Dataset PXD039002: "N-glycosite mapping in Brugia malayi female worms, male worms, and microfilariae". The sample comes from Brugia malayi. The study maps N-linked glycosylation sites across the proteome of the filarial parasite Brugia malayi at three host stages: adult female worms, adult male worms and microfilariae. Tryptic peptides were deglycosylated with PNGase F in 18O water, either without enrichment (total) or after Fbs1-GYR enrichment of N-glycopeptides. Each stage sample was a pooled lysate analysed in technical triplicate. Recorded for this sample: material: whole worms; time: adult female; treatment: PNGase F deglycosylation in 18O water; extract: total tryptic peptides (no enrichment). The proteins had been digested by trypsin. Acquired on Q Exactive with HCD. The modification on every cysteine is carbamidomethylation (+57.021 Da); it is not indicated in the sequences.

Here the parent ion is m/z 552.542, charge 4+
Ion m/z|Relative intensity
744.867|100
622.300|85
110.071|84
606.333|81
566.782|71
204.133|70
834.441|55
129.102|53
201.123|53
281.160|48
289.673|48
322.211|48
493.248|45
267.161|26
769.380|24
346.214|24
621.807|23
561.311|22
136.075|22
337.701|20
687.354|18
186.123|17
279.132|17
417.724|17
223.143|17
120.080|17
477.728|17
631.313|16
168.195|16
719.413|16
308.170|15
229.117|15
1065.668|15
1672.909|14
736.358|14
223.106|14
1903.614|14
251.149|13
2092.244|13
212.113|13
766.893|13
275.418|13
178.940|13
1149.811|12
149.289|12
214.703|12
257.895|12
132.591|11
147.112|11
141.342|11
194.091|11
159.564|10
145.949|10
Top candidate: GLHGQLLDLQSYLHEVAEGK - 0.90
Molecular formula: C98H155N27O31
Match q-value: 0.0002
Protein match: 26S proteasome non-ATPase regulatory subunit 7 (bma-rpn-8, A0A0K0IZC4)
Protein's organism: Brugia malayi
Fragment matches:
H immonium	110.071
y1-H2O+	129.102
Y immonium	136.075
y1+	147.112
y2-H2O+	186.123
int LD-CO	201.123
y2+	204.133
int LD	229.117
int LH	251.149
b3+	308.170
b8++	417.724
b5+	493.248
y10++	566.782
b6+	606.333
y11-H2O++	621.807
y11-NH3++	622.300
y12++	687.354
b7+	719.413
y13-NH3++	736.358
y13++	744.867
y7+	769.380
b8+	834.441